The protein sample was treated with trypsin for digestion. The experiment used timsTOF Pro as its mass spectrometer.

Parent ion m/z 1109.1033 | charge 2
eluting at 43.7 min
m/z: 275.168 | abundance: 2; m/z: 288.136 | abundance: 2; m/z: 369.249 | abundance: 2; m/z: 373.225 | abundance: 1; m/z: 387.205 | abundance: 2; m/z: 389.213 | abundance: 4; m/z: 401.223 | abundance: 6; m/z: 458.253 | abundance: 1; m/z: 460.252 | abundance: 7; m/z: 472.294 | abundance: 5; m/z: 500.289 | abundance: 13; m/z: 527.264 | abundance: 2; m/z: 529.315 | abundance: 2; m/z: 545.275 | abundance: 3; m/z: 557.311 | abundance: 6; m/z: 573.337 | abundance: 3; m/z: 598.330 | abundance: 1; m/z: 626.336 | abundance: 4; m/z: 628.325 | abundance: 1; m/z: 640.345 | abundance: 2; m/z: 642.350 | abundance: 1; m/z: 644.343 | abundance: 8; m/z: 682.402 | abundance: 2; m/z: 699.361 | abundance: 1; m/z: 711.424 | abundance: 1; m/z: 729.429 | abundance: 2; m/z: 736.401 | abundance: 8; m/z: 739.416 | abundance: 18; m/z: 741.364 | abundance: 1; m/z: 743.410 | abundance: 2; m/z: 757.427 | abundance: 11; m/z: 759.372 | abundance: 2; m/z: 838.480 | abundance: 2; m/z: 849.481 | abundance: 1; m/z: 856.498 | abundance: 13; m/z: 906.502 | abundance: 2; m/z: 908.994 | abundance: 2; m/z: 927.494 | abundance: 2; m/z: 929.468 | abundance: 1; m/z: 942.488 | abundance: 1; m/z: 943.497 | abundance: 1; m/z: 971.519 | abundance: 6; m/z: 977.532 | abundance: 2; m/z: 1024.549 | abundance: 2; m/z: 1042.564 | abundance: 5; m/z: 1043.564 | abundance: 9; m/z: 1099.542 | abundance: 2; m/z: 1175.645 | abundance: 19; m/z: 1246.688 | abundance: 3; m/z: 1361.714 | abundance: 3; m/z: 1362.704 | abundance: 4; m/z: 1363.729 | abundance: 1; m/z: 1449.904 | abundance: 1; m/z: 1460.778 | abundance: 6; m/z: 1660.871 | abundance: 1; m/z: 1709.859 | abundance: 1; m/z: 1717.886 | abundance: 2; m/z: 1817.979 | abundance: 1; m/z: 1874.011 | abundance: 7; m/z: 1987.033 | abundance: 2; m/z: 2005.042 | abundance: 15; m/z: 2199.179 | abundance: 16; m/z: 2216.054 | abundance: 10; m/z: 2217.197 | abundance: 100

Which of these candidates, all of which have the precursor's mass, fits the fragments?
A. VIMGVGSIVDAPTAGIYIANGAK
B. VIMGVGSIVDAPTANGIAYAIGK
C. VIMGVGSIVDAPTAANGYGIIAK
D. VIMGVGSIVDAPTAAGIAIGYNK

VIMGVGSIVDAPTAGIYIANGAK (A). Count of matched b and y ions: 25 for A, 19 for B, 19 for C and 19 for D.

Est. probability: 99%
Peak identities: {"2217.197": "p", "1175.645": "y12", "739.416": "b8-H2O", "2005.042": "y21", "500.289": "b5", "856.498": "b9", "757.427": "b8", "644.343": "b7", "736.401": "y7", "1874.011": "y20", "460.252": "y5", "401.223": "b4", "1460.778": "y15", "971.519": "b10", "557.311": "b6", "472.294": "a5", "1042.564": "b11", "389.213": "y4", "626.336": "b7-H2O", "573.337": "y6", "1361.714": "y14", "1246.688": "y13", "906.502": "y9", "1024.549": "b11-H2O", "838.480": "b9-H2O", "1717.886": "y18", "529.315": "a6", "1987.033": "y21-H2O", "908.994": "y19^2", "729.429": "a8", "275.168": "y3", "977.532": "y10", "288.136": "internal MGV", "373.225": "a4", "1660.871": "y17", "849.481": "y8"}